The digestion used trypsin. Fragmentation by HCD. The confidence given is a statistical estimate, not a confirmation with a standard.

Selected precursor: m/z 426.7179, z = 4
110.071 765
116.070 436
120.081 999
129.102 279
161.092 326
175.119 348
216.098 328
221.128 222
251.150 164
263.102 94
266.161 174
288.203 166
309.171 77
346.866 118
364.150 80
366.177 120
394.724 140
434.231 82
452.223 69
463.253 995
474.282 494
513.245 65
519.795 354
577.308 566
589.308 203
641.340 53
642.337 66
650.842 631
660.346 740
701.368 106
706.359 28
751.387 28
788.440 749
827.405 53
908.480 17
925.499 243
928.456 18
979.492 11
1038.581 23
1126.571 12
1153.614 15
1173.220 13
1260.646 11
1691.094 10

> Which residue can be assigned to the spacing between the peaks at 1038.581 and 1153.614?
Spacing 115.033 -> aspartate (D), residue mass 115.027.

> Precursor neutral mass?
Take the m/z, subtract 1.00728, multiply what remains by 4, and you get 1702.842 Da.

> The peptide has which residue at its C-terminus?
Arginine, R.

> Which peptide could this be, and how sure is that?
SQSTFDIHKADWIR - very high

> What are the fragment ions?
[(110.071, "imm. H"), (120.081, "imm. F"), (175.119, "y(1)"), (216.098, "b(2)"), (251.150, "int IH"), (263.102, "int FD"), (266.161, "int HK"), (288.203, "y(2)"), (309.171, "y(7)^3"), (346.866, "y(8)^3"), (364.150, "int TFD"), (366.177, "int DIH"), (394.724, "y(6)^2"), (434.231, "y(10)^3"), (452.223, "int HKAD"), (463.253, "y(7)^2"), (474.282, "y(3)"), (513.245, "int FDIH"), (519.795, "y(8)^2"), (577.308, "y(9)^2"), (589.308, "y(4)"), (642.337, "y(5)-H2O"), (650.842, "y(10)^2"), (660.346, "y(5)"), (701.368, "y(11)^2"), (788.440, "y(6)"), (908.480, "y(7)-NH3"), (925.499, "y(7)"), (1038.581, "y(8)"), (1153.614, "y(9)")]